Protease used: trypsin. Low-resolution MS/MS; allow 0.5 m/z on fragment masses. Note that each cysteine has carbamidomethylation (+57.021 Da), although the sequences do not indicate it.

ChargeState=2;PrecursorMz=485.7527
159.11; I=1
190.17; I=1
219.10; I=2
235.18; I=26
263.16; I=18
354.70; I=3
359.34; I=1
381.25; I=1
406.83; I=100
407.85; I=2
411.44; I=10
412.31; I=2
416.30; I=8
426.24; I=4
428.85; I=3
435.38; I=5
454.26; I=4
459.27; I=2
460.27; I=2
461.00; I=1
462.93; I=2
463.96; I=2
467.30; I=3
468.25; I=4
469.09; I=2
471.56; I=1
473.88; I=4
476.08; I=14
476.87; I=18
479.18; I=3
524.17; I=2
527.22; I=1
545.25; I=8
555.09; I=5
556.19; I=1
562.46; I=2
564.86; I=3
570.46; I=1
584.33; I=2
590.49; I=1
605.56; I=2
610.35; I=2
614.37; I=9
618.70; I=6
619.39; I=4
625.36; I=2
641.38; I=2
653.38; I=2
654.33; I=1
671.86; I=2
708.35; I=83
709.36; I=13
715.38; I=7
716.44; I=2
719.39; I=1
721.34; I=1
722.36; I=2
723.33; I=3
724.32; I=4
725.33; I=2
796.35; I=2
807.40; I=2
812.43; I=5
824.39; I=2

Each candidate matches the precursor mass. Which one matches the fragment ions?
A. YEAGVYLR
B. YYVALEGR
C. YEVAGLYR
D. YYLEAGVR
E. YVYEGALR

E. A count of matched b and y ions gives 2 for A, 6 for B, 3 for C, 2 for D and 10 for E.

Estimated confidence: very high
Peak assignments: 708.35 = y6 | 235.18 = a2 | 476.87 = p-18^2+ | 263.16 = b2 | 709.36 = y6 isotope | 416.30 = y4 | 545.25 = y5 | 426.24 = b3 | 354.70 = y6^2+